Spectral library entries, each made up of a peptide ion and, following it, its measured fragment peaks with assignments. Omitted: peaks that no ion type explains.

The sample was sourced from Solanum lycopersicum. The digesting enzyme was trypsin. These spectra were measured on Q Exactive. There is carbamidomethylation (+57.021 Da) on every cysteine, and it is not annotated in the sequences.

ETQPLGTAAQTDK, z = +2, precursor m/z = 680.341
1112.55 : 33 = y11-NH3
1001.53 : 999 = y10
983.51 : 152 = y10-H2O
904.47 : 155 = y9
791.39 : 535 = y8
773.38 : 65 = y8-H2O
734.37 : 108 = y7
633.32 : 181 = y6
562.28 : 178 = y5
556.29 : 152 = y11-H2O 2+
501.27 : 148 = y10 2+
492.26 : 20 = y10-H2O 2+
491.25 : 82 = y4
474.22 : 21 = y4-NH3
473.23 : 23 = y4-H2O
440.25 : 20 = internal-TQPL
438.20 : 49 = b4-H2O
369.22 : 25 = internal-PLGT
363.19 : 118 = y3
359.16 : 21 = b3
341.15 : 265 = b3-H2O
301.15 : 23 = internal-AQT
268.17 : 15 = internal-PLG
262.14 : 28 = y2
231.10 : 21 = b2
230.11 : 116 = internal-TQ
213.09 : 162 = b2-H2O
212.10 : 95 = internal-TQ-H2O
211.14 : 34 = internal-PL
203.10 : 20 = a2
183.15 : 155 = internal-PL-CO
147.11 : 30 = y1
129.10 : 29 = y1-H2O
Confidence in the match: very high

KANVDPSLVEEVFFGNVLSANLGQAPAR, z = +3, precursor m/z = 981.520
1661.89 : 78 = y16
1367.75 : 270 = y14
1311.72 : 66 = y13 isotope
1310.71 : 60 = y13
1281.67 : 326 = b12
1196.68 : 139 = y12
1182.60 : 225 = b11
1097.61 : 999 = y11
1080.58 : 53 = y11-NH3
984.52 : 850 = y10
924.52 : 333 = b9
923.97 : 265 = b17 2+ isotope
923.47 : 166 = b17 2+
907.48 : 85 = b9-NH3
897.49 : 326 = y9
826.45 : 417 = y8
825.44 : 277 = b8
712.41 : 80 = y7
641.34 : 219 = b12 2+
599.33 : 437 = y6
591.80 : 272 = b11 2+
542.30 : 69 = y5
528.28 : 277 = b5
527.28 : 157 = b10 2+
463.26 : 52 = b9 2+ isotope
462.76 : 51 = b9 2+
414.25 : 380 = y4
413.25 : 70 = b4
358.16 : 70 = internal-VEE
343.21 : 435 = y3
298.18 : 46 = internal-PSL
295.15 : 47 = internal-FF
267.15 : 65 = internal-FF-CO
259.09 : 69 = internal-EE
205.10 : 126 = internal-FG
175.12 : 73 = y1
120.08 : 448 = F immonium
Confidence in the match: very high